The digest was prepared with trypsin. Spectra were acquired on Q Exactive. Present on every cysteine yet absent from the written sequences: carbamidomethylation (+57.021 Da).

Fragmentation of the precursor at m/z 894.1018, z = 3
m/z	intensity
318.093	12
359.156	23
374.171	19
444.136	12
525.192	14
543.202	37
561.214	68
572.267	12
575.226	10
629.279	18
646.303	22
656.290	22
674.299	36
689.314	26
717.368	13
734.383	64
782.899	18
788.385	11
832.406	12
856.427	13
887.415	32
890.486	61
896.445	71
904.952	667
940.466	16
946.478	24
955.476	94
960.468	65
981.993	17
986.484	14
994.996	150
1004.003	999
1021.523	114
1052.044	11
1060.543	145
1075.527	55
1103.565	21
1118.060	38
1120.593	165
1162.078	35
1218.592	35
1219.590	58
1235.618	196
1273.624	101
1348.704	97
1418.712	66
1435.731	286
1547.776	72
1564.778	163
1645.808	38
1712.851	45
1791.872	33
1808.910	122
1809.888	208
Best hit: SGVDSDIPTPFESLDVMRPQFTNK - 0.99
PTMs: none | Molecular formula: C117H182N30O40S | Monoisotopic mass: 2679.2850 Da | Mass error: -0.5 ppm | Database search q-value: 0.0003 | Observed mass: 2679.284 Da | Residues whose order the peaks leave open: S1-D4, P19-K24
Annotated peaks:
318.093	12	internal DSD
359.156	23	b4
374.171	19	internal PFE
444.136	12	?
525.192	14	?
543.202	37	b6-H2O
561.214	68	b6
572.267	12	internal PTPFE
575.226	10	?
629.279	18	?
646.303	22	a7
656.290	22	b7-H2O
674.299	36	b7
689.314	26	internal PFESLD
717.368	13	?
734.383	64	y6
782.899	18	y13^2
788.385	11	?
832.406	12	?
856.427	13	y14^2
887.415	32	?
890.486	61	y7
896.445	71	y15-NH3^2
904.952	667	y15^2
940.466	16	?
946.478	24	y16-H2O^2
955.476	94	y16^2
960.468	65	?
981.993	17	?
986.484	14	?
994.996	150	y17-H2O^2
1004.003	999	y17^2
1021.523	114	y8
1052.044	11	?
1060.543	145	y18^2
1075.527	55	?
1103.565	21	y9-NH3
1118.060	38	y19^2
1120.593	165	y9
1162.078	35	?
1218.592	35	y10-NH3
1219.590	58	?
1235.618	196	y10
1273.624	101	?
1348.704	97	y11
1418.712	66	y12-NH3
1435.731	286	y12
1547.776	72	?
1564.778	163	y13
1645.808	38	?
1712.851	45	?
1791.872	33	y15-NH3
1808.910	122	y15
1809.888	208	?